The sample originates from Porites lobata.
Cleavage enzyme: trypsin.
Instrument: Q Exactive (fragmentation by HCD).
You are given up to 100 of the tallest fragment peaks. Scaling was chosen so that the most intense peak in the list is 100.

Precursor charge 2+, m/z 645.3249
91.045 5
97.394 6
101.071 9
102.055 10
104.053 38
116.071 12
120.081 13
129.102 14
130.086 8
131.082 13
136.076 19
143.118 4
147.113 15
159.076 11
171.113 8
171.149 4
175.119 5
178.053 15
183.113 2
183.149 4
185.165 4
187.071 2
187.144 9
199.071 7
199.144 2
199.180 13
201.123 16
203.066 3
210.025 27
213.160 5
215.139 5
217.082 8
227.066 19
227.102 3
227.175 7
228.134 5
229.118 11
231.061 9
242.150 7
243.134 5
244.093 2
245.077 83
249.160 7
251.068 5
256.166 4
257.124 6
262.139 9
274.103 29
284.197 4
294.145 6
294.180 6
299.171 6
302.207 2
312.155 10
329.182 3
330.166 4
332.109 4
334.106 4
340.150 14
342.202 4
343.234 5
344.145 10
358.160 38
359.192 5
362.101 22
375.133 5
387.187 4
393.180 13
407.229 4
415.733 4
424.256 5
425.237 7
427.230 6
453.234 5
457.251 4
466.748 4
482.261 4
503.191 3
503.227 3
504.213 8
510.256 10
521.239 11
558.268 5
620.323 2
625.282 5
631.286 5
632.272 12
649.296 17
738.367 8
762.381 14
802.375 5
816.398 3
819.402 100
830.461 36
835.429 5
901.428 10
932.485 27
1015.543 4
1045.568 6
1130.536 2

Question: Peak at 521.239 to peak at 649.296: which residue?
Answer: Measured gap 128.057 versus residue mass 128.059: a match to glutamine (Q).

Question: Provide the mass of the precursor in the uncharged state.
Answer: 1288.635 Da = 2 × (m/z − 1.00728).

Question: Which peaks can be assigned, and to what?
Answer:
  147.113 y1+ +K
  262.139 y2+ +D
  393.180 y3+ +M
  521.239 y4+ +Q
  649.296 y5+ +Q
  762.381 y6+ +L
  819.402 y7+ +G
  932.485 y8+ +L
  466.748 y8++
  1045.568 y9+ +L
  245.077 b2+ +ED
  358.160 b3+ +L
  129.102 y1-H2O+
  130.086 y1-NH3+
  503.227 y4-H2O+
  504.213 y4-NH3+
  631.286 y5-H2O+
  632.272 y5-NH3+
  802.375 y7-NH3+
  227.066 b2-H2O+
  340.150 b3-H2O+
  453.234 b4-H2O+
  510.256 b5-H2O+
  102.055 a1+
  217.082 a2+
  330.166 a3+
  143.118 int LG-CO
  171.113 int LG
  199.180 int LL-CO
  201.123 int DL-CO
  227.175 int LL
  229.118 int DL
  242.150 int LQ
  257.124 int QQ
  284.197 int LLG
  299.171 int GLQ
  342.202 int DLL
  375.133 int QMD
  427.230 int GLQQ
  503.191 int QQMD
  101.071 Q immonium
  104.053 M immonium

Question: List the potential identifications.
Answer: {"EDLLGLQQMDK": 0.99}

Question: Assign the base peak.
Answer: That's y7+ at m/z 819.402, in other words the last 7 residues (GLQQMDK), charge 1+.

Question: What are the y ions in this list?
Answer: y1, y2, y3, y4, y5, y6, y7, y8 and y9.